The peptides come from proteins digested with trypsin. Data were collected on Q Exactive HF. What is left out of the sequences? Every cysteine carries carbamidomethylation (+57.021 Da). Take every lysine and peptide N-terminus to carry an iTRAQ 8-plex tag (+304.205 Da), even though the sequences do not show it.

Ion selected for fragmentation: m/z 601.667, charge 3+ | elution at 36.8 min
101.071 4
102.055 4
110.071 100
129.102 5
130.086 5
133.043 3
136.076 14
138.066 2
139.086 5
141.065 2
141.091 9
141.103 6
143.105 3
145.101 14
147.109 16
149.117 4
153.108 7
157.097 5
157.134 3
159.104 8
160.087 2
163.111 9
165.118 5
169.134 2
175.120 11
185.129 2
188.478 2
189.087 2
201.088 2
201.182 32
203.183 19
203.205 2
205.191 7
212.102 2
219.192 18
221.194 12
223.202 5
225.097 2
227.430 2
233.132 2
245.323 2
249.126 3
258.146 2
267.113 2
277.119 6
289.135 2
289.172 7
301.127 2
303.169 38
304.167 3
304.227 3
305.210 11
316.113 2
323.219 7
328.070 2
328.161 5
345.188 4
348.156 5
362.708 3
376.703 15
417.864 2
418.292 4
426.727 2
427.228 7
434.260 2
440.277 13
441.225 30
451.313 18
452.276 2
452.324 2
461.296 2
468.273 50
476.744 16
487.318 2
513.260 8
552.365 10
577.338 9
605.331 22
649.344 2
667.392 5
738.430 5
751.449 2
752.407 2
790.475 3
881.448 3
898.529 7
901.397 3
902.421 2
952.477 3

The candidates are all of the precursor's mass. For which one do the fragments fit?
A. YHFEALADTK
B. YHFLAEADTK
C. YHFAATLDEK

The peptide is YHFEALADTK (A). Matched b and y fragment ions: 13 for A, 9 for B and 6 for C.

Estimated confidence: very strong
Identified fragments:
y_1: 451.313
y_2: 552.365
y_3: 667.392
y_4: 738.430
b_1: 468.273
b_2: 605.331
b_2^2: 303.169
b_3: 752.407
b_3^2: 376.703
b_4: 881.448
b_4^2: 441.225
b_5: 952.477
b_5^2: 476.744
a_1: 440.277
a_2: 577.338
internal AL-28: 157.134
internal AL: 185.129
internal EA: 201.088
internal FE: 277.119
internal FEA: 348.156
immonium E: 102.055
immonium H: 110.071
immonium Y: 136.076
cleaved tag: 305.210